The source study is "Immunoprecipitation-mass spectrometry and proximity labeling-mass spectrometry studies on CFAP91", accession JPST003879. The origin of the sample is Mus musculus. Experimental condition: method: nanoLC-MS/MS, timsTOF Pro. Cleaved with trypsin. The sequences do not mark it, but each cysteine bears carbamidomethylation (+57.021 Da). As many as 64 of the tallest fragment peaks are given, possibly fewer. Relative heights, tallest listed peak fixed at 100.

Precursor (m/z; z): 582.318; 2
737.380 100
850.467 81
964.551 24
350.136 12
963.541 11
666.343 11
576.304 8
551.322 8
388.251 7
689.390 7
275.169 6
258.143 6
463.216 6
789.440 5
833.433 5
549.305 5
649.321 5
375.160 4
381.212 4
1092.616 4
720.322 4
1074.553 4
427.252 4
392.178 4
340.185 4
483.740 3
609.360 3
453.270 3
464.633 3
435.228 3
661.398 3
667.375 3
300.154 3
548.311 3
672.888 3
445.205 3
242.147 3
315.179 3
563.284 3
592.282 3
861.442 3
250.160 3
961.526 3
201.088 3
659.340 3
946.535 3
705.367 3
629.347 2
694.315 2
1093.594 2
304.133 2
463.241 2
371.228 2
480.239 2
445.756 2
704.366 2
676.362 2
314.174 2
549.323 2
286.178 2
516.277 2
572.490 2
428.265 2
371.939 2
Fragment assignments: 201.088 is b2 | 242.147 is internal LQ | 258.143 is y2-NH3 | 275.169 is y2 | 286.178 is a3 | 300.154 is internal LAD | 314.174 is b3 | 350.136 is internal ADY | 371.228 is y3-NH3 | 388.251 is y3 | 392.178 is internal DYL | 427.252 is b4 | 463.216 is internal LADY | 551.322 is y4 | 649.321 is y5-NH3 | 666.343 is y5 | 737.380 is y6 | 833.433 is y7-NH3 | 850.467 is y7 | 946.535 is y8-NH3 | 963.541 is y8
Top hit: AELLADYLQK
Certainty: high, 99%
Mods: none
Calculated monoisotopic mass: 1162.6234 Da
Matched intensity: 65%
Protein match: Putative malate dehydrogenase 1B (Mdh1b, Q5F204)
Species: Mus musculus
Observed mass: 1162.621 Da
Order taken from the database: A1-E2, Q9-K10